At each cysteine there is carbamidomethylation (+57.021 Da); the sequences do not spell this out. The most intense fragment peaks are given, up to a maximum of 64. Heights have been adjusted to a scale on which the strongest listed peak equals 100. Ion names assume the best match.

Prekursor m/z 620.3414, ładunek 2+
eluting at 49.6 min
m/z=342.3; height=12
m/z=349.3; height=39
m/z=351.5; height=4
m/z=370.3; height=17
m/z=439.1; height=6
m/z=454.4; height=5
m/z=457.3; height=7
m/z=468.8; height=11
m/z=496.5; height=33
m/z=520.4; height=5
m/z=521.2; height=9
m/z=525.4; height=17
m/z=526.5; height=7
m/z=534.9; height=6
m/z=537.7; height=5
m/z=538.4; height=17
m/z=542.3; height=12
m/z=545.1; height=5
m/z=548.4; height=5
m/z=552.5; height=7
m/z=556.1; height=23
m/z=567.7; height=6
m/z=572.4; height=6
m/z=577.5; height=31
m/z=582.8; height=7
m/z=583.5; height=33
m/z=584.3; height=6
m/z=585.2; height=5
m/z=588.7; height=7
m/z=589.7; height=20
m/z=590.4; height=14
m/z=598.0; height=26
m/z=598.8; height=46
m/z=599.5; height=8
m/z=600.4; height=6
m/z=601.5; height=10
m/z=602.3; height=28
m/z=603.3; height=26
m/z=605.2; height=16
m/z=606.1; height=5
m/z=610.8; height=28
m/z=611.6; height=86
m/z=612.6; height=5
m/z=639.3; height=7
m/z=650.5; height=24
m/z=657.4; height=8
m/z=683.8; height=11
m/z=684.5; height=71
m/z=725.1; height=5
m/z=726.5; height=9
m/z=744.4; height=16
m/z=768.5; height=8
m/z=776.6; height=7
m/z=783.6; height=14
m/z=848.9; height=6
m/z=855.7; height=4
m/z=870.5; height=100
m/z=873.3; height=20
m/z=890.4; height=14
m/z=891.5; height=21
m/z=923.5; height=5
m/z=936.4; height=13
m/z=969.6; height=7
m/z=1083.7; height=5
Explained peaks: 349.3 -> y3, 496.5 -> y4, 583.5 -> y5, 684.5 -> y6, 783.6 -> y7, 870.5 -> y8, 969.6 -> y9, 1083.7 -> y11, 542.3 -> y11^2, 370.3 -> b5, 457.3 -> b6, 657.4 -> b8, 744.4 -> b9, 891.5 -> b10, 538.4 -> b7-H2O, 726.5 -> b9-H2O, 342.3 -> a5, 611.6 -> parent-H2O^2, 584.3 -> y5 iso1
ID: GVGGVSVTSFPAR(+6) (0.99)
Modified residues: a heavy SILAC label on R13
Explained intensity: 49%
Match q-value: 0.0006
Precursor neutral mass: 1238.668 Da

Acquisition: This one is from Mus musculus. Enzyme: trypsin. The spectra were recorded on LTQ Orbitrap. Fragment m/z values are accurate only to about 0.5.